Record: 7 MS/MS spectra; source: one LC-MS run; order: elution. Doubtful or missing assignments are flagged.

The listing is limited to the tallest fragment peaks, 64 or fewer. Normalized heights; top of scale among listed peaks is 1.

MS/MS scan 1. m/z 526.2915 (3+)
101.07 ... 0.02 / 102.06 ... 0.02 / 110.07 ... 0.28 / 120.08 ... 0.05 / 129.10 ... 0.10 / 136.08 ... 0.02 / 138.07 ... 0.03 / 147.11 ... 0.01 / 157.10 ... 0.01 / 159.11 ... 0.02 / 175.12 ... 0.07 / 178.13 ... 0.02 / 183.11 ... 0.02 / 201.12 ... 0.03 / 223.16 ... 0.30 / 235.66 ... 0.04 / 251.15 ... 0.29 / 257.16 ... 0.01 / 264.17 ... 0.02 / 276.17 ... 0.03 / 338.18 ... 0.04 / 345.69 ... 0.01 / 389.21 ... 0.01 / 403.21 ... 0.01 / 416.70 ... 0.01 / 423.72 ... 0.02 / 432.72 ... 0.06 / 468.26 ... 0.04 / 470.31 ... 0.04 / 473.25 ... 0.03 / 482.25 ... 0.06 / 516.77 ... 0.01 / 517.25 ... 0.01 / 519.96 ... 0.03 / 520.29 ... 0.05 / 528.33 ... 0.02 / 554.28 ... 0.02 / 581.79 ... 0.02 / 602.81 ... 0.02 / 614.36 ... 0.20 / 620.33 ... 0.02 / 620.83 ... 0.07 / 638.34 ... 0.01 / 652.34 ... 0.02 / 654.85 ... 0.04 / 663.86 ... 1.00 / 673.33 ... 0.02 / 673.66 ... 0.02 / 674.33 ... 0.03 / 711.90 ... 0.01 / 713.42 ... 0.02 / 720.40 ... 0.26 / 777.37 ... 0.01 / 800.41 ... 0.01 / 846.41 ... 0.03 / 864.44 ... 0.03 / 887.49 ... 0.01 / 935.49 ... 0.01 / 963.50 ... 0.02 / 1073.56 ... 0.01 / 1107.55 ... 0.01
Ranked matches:
#1 HLPRGESSVSGPVVR, 99%
Modified residues: none; Bond coverage: 12 of 14; Observed mass: 1575.853 Da
Explained peaks: 175.12 [y1]; 470.31 [y4]; 235.66 [y4++]; 264.17 [y5++]; 614.36 [y6]; 713.42 [y7]; 887.49 [y9]; 1073.56 [y11]; 663.86 [y13++]; 720.40 [y14++]; 251.15 [b2]; 345.69 [b6++]; 389.21 [b7++]; 864.44 [b8]; 432.72 [b8++]; 963.50 [b9]; 482.25 [b9++]; 1107.55 [b11]; 554.28 [b11++]; 602.81 [b12++]; 652.34 [b13++]; 257.16 [y2-NH3]; 654.85 [y13-H2O++]; 711.90 [y14-NH3++]; 846.41 [b8-H2O]; 423.72 [b8-H2O++]; 473.25 [b9-H2O++]; 516.77 [b10-H2O++]; 517.25 [b10-NH3++]; 223.16 [a2]; 520.29 [parent-H2O+++]; 102.06 [imm. E]; 110.07 [imm. H]

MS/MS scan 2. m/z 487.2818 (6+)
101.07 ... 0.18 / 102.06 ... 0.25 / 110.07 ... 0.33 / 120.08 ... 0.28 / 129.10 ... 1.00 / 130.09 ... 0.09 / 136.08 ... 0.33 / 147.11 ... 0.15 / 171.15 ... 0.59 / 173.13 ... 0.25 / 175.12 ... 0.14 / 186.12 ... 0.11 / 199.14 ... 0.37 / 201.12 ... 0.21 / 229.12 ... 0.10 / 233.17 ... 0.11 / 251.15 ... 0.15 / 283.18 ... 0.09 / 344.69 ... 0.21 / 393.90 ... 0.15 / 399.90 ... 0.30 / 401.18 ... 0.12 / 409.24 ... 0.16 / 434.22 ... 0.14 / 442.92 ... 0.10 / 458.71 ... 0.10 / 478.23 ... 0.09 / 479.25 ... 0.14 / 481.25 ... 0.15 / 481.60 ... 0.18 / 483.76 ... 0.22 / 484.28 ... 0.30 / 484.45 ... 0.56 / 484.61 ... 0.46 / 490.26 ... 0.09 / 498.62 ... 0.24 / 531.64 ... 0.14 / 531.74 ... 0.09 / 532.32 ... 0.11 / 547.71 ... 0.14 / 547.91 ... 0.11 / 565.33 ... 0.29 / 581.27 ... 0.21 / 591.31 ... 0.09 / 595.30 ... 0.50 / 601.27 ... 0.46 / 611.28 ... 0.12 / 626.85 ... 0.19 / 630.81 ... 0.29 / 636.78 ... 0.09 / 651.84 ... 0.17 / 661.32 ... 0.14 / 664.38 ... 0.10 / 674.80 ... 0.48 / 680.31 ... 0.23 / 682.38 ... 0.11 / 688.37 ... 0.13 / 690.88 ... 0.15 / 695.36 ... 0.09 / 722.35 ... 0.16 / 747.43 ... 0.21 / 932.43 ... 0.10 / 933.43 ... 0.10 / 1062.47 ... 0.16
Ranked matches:
#1 GKKDQDKKPSITVIQGPKPGKPTDLSR, 90%
Modified residues: none; Bond coverage: 11 of 26; Observed mass: 2917.647 Da
Explained peaks: 175.12 [y1]; 490.26 [y4]; 591.31 [y5]; 688.37 [y6]; 344.69 [y6++]; 626.85 [y12++]; 690.88 [y13++]; 747.43 [y14++]; 498.62 [y14+++]; 531.64 [y15+++]; 565.33 [y16+++]; 664.38 [y19+++]; 186.12 [b2]; 409.24 [b11+++]; 442.92 [b12+++]; 484.28 [parent-H2O^6]; 484.45 [parent-NH3^6]; 283.18 [int. GPK]; 101.07 [imm. Q]; 484.61 [parent-NH3^6 13C]

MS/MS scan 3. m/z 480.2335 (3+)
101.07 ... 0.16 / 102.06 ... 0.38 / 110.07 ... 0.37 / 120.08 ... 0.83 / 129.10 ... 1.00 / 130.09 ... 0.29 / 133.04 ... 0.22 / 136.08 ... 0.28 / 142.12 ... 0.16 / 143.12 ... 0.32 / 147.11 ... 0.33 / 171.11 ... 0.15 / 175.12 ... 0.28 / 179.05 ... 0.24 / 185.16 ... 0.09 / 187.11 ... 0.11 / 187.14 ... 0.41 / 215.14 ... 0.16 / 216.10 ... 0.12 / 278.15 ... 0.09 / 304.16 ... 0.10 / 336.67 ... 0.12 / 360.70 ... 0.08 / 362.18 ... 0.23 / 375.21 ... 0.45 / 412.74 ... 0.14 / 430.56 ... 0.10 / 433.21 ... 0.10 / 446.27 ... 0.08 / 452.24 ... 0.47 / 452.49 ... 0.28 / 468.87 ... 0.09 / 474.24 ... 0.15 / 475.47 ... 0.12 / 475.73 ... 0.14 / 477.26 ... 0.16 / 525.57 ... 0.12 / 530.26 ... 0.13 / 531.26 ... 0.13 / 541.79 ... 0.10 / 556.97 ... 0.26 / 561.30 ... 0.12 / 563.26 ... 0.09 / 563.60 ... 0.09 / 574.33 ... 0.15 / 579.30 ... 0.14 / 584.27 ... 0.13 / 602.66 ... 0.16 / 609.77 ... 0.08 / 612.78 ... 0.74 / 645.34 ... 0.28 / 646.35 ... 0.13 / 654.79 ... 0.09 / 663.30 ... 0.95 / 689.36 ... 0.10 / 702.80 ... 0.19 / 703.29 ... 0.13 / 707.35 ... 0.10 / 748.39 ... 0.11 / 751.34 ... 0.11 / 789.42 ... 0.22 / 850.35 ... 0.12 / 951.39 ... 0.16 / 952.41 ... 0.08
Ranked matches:
#1 ITGGC(+57.02)DKQGFPMK, 99%
Modified residues: carbamidomethylation on C5; Bond coverage: 8 of 12; Observed mass: 1437.679 Da
Explained peaks: 147.11 [y1]; 278.15 [y2]; 375.21 [y3]; 579.30 [y5]; 707.35 [y6]; 584.27 [y10++]; 612.78 [y11++]; 663.30 [y12++]; 215.14 [b2]; 129.10 [y1-H2O]; 130.09 [y1-NH3]; 654.79 [y12-NH3++]; 187.14 [a2]; 216.10 [int. TGG]; 101.07 [imm. Q]; 120.08 [imm. F]; 133.04 [imm. C(cam)]

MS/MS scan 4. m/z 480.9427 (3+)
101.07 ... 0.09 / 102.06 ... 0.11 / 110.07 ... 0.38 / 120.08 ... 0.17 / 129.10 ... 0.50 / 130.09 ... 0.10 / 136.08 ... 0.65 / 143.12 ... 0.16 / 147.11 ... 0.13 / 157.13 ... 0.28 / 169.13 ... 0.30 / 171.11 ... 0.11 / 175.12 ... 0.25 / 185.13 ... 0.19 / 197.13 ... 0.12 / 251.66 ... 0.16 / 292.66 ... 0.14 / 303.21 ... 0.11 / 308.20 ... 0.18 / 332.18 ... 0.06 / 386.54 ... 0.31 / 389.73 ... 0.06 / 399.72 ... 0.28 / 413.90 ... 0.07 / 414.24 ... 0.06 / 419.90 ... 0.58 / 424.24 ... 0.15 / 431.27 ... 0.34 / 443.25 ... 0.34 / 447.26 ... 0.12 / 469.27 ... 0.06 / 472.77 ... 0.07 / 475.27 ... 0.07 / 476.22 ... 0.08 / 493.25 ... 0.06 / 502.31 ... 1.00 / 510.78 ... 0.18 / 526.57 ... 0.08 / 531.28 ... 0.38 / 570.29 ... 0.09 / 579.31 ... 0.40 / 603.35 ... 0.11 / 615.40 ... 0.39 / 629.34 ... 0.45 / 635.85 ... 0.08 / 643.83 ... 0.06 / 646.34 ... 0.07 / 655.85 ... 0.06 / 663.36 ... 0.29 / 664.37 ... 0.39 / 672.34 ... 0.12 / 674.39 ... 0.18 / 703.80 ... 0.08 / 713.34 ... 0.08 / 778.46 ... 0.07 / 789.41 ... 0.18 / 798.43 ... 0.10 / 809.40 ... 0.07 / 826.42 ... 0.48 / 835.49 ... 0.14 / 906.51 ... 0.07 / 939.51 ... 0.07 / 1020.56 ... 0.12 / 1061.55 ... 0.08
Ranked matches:
#1 LGLHNAGYLAQKR, 99%
Modified residues: none; Bond coverage: 12 of 12; Observed mass: 1439.806 Da
Explained peaks: 175.12 [y1]; 303.21 [y2]; 431.27 [y3]; 502.31 [y4]; 251.66 [y4++]; 615.40 [y5]; 308.20 [y5++]; 778.46 [y6]; 389.73 [y6++]; 835.49 [y7]; 906.51 [y8]; 1020.56 [y9]; 510.78 [y9++]; 579.31 [y10++]; 386.54 [y10+++]; 635.85 [y11++]; 424.24 [y11+++]; 664.37 [y12++]; 443.25 [y12+++]; 171.11 [b2]; 663.36 [b7]; 332.18 [b7++]; 826.42 [b8]; 939.51 [b9]; 655.85 [y12-NH3++]; 646.34 [b7-NH3]; 809.40 [b8-NH3]; 143.12 [a2]; 798.43 [a8]; 475.27 [parent-NH3+++]; 157.13 [int. LA-CO]; 185.13 [int. LA]; 101.07 [imm. Q]; 110.07 [imm. H]; 136.08 [imm. Y]

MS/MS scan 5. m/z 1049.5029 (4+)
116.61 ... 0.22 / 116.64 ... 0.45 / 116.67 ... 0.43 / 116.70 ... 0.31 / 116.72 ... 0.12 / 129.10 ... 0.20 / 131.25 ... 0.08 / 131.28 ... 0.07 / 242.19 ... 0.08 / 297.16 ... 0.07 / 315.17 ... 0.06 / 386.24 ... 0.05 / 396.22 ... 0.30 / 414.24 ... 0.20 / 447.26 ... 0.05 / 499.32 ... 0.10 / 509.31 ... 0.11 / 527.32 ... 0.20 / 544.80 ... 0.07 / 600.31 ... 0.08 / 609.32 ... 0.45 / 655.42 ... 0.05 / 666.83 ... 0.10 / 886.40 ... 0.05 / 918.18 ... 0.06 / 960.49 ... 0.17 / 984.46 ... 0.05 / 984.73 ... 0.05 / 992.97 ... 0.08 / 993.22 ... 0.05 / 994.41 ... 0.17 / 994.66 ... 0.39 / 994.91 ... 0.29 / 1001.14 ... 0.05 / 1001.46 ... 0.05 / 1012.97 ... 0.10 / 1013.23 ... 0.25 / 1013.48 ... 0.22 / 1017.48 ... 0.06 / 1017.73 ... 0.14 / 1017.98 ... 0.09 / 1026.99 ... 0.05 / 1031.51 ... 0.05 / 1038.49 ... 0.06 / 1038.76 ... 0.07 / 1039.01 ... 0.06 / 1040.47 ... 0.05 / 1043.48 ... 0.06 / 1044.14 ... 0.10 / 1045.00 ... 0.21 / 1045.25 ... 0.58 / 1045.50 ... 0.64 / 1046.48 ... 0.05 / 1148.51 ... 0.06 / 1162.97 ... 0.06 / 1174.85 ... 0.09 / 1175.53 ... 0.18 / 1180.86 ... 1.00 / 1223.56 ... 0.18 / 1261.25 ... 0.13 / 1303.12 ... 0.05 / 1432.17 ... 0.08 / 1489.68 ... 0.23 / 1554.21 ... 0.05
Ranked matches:
#1 GGLSVIKPPTDEQQQRPQEEEEEEEDEKPQC(+57.02)KGKDK, 90%
Modified residues: carbamidomethylation on C31; Bond coverage: 12 of 35; Observed mass: 4193.982 Da
Explained peaks: 447.26 [y4]; 960.49 [y8]; 544.80 [y9++]; 609.32 [y10++]; 666.83 [y11++]; 1044.14 [y25+++]; 1148.51 [y28+++]; 1180.86 [y29+++]; 1223.56 [y30+++]; 1261.25 [y31+++]; 315.17 [b4]; 414.24 [b5]; 527.32 [b6]; 655.42 [b7]; 1303.12 [b23++]; 1432.17 [b25++]; 1489.68 [b26++]; 1554.21 [b27++]; 129.10 [y1-H2O]; 600.31 [y10-H2O++]; 297.16 [b4-H2O]; 396.22 [b5-H2O]; 509.31 [b6-H2O]; 386.24 [a5]; 499.32 [a6]; 1045.00 [parent-H2O++++]; 1045.25 [parent-NH3++++]; 242.19 [int. IK]; 1045.50 [parent-NH3++++ 13C]

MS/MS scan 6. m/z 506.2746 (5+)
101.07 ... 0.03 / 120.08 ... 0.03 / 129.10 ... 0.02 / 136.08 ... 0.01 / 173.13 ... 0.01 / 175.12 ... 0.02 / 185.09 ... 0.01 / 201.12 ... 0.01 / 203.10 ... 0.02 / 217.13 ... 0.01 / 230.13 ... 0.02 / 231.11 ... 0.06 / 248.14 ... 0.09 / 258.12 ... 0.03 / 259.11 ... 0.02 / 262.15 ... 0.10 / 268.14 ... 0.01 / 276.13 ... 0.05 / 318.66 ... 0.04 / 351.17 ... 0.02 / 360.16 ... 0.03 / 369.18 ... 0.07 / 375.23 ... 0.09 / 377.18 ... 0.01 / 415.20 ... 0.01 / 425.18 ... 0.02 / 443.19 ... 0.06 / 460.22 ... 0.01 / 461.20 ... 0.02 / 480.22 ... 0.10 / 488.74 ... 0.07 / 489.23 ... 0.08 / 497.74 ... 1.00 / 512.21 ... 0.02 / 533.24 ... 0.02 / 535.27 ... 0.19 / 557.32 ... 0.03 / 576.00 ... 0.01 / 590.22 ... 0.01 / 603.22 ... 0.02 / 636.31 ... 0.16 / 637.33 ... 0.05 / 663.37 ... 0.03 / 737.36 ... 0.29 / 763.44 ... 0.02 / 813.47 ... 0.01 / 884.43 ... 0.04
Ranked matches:
#1 AAM(+15.99)ENGVLTVTVPKEEDKKPQVK, 60%
Observed mass: 2526.337 Da
Explained peaks: 663.37 [y11++]; 763.44 [y13++]; 576.00 [y15+++]; 590.22 [b6]; 129.10 [y1-H2O]; 101.07 [imm. Q]
Another precursor seems to contribute: QFTTC(+57.02)LSR, charge 2, m/z 506.75; its peaks: 262.15 [y2]; 276.13 [b2]; 375.23 [y3]; 377.18 [b3]; 535.27 [y4]; 636.31 [y5]; 737.36 [y6]; 884.43 [y7]

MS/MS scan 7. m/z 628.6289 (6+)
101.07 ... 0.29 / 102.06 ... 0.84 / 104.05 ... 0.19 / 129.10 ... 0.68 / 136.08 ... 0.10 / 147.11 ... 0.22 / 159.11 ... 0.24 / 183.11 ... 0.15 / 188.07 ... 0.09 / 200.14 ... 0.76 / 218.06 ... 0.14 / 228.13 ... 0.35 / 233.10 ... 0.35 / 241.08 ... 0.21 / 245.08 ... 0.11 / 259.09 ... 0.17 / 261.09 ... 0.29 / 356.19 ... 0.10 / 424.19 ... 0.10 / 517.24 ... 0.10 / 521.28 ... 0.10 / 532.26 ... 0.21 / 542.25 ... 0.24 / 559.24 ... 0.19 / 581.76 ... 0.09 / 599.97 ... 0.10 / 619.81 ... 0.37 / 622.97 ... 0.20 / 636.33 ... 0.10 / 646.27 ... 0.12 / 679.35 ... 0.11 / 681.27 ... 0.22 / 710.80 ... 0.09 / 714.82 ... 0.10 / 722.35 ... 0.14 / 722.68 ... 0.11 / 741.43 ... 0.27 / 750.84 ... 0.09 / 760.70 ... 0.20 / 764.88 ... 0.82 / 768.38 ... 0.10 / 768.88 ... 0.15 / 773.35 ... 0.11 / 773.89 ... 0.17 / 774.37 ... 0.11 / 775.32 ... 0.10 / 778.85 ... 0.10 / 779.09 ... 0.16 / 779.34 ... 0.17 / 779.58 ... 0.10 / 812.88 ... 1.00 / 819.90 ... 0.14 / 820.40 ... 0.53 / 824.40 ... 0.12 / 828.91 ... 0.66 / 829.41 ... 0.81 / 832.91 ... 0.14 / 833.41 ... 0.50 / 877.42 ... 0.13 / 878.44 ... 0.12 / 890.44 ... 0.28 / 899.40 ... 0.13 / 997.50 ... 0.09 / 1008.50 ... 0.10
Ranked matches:
#1 GGLSVIKPPTDEQQQRPQEEEEEEEDEKPQC(+57.02)K, 90%
Modified residues: carbamidomethylation on C31; Bond coverage: 8 of 31; Observed mass: 3765.730 Da
Explained peaks: 147.11 [y1]; 532.26 [y4]; 517.24 [y8++]; 581.76 [y9++]; 646.27 [y10++]; 710.80 [y11++]; 775.32 [y12++]; 228.13 [b3]; 129.10 [y1-H2O]; 200.14 [a3]; 101.07 [imm. Q]; 102.06 [imm. E]

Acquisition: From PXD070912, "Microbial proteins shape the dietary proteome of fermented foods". Bead-beating lysis in 5% SDS, S-Trap digestion with trypsin, 1 µg peptides on 75 cm PepMap C18 nanoLC, 140 min gradient, Orbitrap Exploris 480 DDA top-15. Conditions of this sample: material: tempeh; extract: SDS lysate, S-Trap tryptic peptides. The proteins had been digested by trypsin. Precursors were fragmented using HCD; instrument: Orbitrap Exploris 480.